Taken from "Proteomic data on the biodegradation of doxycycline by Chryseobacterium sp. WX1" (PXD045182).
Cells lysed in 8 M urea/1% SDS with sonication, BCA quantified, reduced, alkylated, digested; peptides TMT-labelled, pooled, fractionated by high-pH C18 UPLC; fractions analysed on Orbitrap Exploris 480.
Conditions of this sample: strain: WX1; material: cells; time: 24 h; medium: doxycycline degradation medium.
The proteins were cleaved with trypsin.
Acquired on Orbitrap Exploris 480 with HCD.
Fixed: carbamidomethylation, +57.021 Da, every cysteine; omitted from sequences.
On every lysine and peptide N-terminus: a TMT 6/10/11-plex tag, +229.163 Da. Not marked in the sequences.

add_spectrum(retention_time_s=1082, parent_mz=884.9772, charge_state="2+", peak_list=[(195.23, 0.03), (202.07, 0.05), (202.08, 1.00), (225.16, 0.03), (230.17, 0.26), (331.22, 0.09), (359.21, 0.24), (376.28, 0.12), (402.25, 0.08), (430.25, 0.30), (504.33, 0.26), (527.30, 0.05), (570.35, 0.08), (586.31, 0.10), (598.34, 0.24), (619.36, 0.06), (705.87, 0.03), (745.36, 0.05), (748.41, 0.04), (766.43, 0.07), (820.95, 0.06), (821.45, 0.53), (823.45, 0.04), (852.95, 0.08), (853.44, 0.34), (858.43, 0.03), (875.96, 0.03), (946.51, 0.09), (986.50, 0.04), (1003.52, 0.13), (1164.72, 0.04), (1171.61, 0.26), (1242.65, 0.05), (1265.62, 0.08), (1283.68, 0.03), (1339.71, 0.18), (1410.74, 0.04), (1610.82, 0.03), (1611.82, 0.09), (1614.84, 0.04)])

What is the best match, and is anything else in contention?
1. EAPAPAGPTEDQK: very high

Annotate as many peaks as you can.
376.28: y1 +K, 504.33: y2 +Q, 619.36: y3 +D, 748.41: y4 +E, 946.51: y6 +PT, 1003.52: y7 +G, 1171.61: y9 +PA, 586.31: y9++, 1242.65: y10 +A, 1339.71: y11 +P, 1410.74: y12 +A, 705.87: y12++, 359.21: b1 +E, 430.25: b2 +A, 527.30: b3 +P, 598.34: b4 +A, 766.43: b6 +PA, 823.45: b7 +G, 1265.62: b11, 986.50: y7-NH3, 331.22: a1, 402.25: a2, 570.35: a4, 230.17: tag ion

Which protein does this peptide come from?
Large-conductance mechanosensitive channel (mscL, A0A411DLW3, Chryseobacterium indologenes), residues 99 to 111.